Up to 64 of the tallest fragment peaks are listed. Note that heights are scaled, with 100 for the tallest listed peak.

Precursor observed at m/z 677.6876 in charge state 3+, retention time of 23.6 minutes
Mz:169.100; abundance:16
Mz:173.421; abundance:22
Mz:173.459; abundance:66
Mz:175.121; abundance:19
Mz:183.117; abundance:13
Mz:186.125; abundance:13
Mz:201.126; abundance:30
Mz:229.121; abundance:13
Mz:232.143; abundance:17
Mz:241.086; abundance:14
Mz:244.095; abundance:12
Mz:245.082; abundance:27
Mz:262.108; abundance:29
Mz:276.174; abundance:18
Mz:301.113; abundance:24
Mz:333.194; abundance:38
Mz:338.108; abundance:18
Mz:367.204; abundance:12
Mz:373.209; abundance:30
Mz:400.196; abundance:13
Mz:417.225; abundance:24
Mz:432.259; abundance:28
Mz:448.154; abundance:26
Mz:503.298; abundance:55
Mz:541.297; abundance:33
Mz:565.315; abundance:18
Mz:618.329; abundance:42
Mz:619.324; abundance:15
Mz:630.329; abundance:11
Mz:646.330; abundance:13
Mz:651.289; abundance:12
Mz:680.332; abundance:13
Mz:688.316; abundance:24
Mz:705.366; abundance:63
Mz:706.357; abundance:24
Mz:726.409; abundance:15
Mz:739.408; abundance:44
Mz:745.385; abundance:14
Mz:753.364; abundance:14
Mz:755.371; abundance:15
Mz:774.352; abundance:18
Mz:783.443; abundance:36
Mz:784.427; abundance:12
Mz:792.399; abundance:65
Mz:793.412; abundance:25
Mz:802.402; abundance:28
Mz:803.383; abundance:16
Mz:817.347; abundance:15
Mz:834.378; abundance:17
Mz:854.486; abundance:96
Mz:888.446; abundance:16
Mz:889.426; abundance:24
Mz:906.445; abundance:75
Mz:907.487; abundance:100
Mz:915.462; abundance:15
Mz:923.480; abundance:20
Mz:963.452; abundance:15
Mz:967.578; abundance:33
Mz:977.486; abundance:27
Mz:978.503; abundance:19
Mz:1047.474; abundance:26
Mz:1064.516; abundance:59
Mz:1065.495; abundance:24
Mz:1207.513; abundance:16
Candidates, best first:
#1 KIVNVGDGAISANSSDAVTGR (prob. 99%)
Modifications: none
Molecular formula: C83H143N27O32
Calculated monoisotopic mass: 2030.0392 Da
Intensity explained: 44%
Backbone bonds with an ion: 14 of 20
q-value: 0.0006
Source protein: Hep/Hag repeat protein (HMPREF0397_0351, D5RAW6)
Position in protein: 226-246
Taxon: Fusobacterium nucleatum
Precursor neutral mass: 2030.041 Da
Explained peaks:
y1	175.121
y2	232.143
y3	333.194
y4	432.259
y5	503.298
y6	618.329
y7	705.366
y8	792.399
y9	906.445
y10	977.486
y11	1064.516
b7	726.409
b8	783.443
b9	854.486
b10	967.578
y7-NH3	688.316
y9-H2O	888.446
y9-NH3	889.426
y11-NH3	1047.474
internal DGA	244.095

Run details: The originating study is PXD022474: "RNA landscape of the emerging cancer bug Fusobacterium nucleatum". Sample source (organism): Fusobacterium nucleatum subsp. nucleatum ATCC 23726. Recorded for this sample: strain: ATCC 23726. Digestion enzyme: trypsin. The spectra come from Orbitrap Fusion, and fragmentation was by HCD.